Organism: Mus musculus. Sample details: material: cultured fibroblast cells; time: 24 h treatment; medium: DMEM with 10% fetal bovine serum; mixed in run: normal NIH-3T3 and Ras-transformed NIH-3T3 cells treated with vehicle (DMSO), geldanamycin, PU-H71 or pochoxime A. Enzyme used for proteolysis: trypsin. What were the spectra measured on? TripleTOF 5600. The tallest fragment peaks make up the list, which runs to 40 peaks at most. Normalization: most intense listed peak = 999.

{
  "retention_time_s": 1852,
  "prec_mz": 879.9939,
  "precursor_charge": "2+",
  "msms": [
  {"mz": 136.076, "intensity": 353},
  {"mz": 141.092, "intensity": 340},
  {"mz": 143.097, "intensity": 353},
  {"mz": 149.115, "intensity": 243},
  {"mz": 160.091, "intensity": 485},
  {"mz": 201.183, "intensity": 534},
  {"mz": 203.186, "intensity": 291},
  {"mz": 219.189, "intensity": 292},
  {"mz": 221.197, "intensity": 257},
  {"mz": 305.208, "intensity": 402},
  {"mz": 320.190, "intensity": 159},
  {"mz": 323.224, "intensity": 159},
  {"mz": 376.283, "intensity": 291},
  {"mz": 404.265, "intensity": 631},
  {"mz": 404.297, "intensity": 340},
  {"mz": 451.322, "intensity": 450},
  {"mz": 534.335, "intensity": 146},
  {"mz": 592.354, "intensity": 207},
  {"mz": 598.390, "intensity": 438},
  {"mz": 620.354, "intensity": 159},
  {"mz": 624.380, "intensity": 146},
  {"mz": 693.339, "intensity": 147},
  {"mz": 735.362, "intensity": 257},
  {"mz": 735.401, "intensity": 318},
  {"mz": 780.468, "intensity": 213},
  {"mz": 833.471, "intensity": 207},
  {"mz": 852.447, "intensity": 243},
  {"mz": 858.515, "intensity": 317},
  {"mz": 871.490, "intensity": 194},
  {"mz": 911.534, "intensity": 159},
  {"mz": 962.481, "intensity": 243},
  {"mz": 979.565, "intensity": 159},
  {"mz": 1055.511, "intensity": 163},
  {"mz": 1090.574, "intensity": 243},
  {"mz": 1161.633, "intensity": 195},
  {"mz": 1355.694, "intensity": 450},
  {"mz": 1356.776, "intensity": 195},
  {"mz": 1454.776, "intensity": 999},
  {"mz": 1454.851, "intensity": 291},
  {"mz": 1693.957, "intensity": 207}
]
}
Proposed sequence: [+304.2054]-VSEDLNQAFK[+304.2054] (99%)
Modified residues: an iTRAQ 8-plex tag on the N-terminus and an iTRAQ 8-plex tag on K10; Molecular formula: C64[13C]14H127N19[15N]2O24; Bonds covered: 7 of 9; Protein: Cullin-5 (Cul5, Q9D5V5); Location: 502-511; Order not shown by the fragments: S2-E3, N6-Q7
Fragment assignments: y1+ at 451.322 | y9+ at 1355.694 | y2+ at 598.390 | b4+ at 735.401 | a1+ at 376.283 | b7+ at 1090.574 | y4-NH3+ at 780.468 | a3+ at 592.354 | b8+ at 1161.633 | p-NH3++ at 871.490 | b3+ at 620.354 | y5+ at 911.534